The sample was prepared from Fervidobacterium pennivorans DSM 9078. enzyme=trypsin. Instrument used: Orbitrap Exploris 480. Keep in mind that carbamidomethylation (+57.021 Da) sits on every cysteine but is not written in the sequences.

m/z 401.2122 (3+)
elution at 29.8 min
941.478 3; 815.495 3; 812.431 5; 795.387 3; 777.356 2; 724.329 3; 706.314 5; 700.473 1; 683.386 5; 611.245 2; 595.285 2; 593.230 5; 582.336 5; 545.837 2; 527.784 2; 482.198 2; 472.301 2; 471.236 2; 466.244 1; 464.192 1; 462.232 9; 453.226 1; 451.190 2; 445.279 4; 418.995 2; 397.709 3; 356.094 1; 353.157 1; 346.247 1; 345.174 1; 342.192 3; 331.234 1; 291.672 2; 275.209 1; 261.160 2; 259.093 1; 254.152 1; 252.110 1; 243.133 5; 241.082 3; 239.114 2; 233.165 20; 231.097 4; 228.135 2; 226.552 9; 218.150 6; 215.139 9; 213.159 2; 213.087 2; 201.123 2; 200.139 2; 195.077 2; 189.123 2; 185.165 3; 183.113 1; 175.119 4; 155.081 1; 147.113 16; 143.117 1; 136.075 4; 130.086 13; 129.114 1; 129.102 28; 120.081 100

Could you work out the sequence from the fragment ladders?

For the precursor at m/z 401.2122 in charge state 3+, the neutral mass is 1200.615 Da.

Starting from water plus a proton (19.018), the y series reads from the C-terminus:
y1 147.113: +128.095 = K
y2 218.150: +71.037 = A
y3 331.234: +113.084 = L/I
y4 445.279: +114.045 = N
y5 582.336: +137.057 = H
y6 683.386: +101.050 = T
y7 812.431: +129.045 = E
y8 941.478: +129.047 = E
What remains between the final y ion and the whole peptide (MH+)? 260.14 = possibly F + L/I

The steps fix [260.14]EETHNLAK, where a mass stands for residues that they leave open. L stands for leucine or isoleucine, which have the same mass.

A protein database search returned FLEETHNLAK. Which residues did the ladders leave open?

260.14 = FL (calculated 260.152)
Peptide mass: 1200.614 Da (calculated).

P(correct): 0.99
Peaks accounted for: imm. F = 120.081, y1-18 = 129.102, a2 = 233.165, y1 = 147.113, y1-17 = 130.086, LE-28 internal = 215.139, y8-18^2 = 462.232, y2 = 218.150, y6 = 683.386, y7 = 812.431, LE internal = 243.133, y5 = 582.336, y4 = 445.279, ET internal = 231.097, y8 = 941.478, y6^2 = 342.192, y7-18^2 = 397.709, y7-17 = 795.387, EE-18 internal = 241.082, y2-18 = 200.139, NL internal = 228.135, y8^2 = 471.236, ETHN internal = 482.198, b2 = 261.160, ET-18 internal = 213.087, y9^2 = 527.784, TH internal = 239.114, y5^2 = 291.672, y2-17 = 201.123, EE internal = 259.093, HN internal = 252.110, THN internal = 353.157, y3 = 331.234, THNL internal = 466.244